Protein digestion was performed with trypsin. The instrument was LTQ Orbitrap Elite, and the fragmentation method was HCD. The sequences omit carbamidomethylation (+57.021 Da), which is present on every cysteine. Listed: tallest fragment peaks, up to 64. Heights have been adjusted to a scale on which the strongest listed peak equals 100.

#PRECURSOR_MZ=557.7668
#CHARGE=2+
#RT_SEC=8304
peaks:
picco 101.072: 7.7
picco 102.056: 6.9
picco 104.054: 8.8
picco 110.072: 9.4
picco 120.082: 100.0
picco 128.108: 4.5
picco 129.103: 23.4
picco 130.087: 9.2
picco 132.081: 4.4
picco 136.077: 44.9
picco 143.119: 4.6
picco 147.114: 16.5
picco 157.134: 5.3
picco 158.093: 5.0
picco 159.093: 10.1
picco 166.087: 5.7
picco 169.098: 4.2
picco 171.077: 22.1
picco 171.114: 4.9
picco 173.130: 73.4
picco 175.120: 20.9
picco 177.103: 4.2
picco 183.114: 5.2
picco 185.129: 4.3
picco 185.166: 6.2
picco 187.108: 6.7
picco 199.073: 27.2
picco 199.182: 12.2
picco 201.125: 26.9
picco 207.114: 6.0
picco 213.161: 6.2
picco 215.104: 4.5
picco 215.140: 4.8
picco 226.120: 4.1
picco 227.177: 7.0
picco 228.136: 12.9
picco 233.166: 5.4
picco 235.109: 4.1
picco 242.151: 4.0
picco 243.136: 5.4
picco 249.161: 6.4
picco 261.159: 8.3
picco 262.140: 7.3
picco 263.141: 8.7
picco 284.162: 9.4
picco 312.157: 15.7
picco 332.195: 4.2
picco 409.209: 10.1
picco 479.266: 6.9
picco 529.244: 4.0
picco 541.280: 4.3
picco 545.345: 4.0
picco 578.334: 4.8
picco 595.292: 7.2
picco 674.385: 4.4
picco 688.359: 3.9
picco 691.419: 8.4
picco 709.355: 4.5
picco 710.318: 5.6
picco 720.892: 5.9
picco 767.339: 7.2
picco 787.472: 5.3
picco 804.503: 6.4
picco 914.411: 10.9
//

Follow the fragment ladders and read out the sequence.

With m/z 557.7668 and charge 2+, the precursor has a neutral mass of 1113.519 Da.

The y ions, taken from the C-terminus, build up from water plus a proton (19.018):
y1 147.114: +128.096 = K
y2 262.140: +115.026 = D
y3 409.209: +147.069 = F
y4 595.292: +186.083 = W
y5 710.318: +115.026 = tentatively D
y6 767.339: +57.021 = G
y7 914.411: +147.072 = F
What is left from the last y ion to MH+: 200.12 = possibly L/I + S, or T + V

Partial sequence: {200.12}FG{115.026}WFDK.

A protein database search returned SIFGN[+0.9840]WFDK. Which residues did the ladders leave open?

SI accounts for the 200.12 gap (calc. 200.116).
N[+0.9840] accounts for the 115.026 gap (calc. 115.027).
Total: 1113.513 Da calculated, 1113.519 Da from the precursor.

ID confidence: 99%
Annotated peaks: y1 147.114; y2 262.140; y3 409.209; y4 595.292; y5 710.318; y6 767.339; y7 914.411; b2 201.125; y1-18 129.103; y1-17 130.087; b2-18 183.114; a2 173.130; internal IF-28 233.166; internal IF 261.159; imm F 120.082; imm W 159.093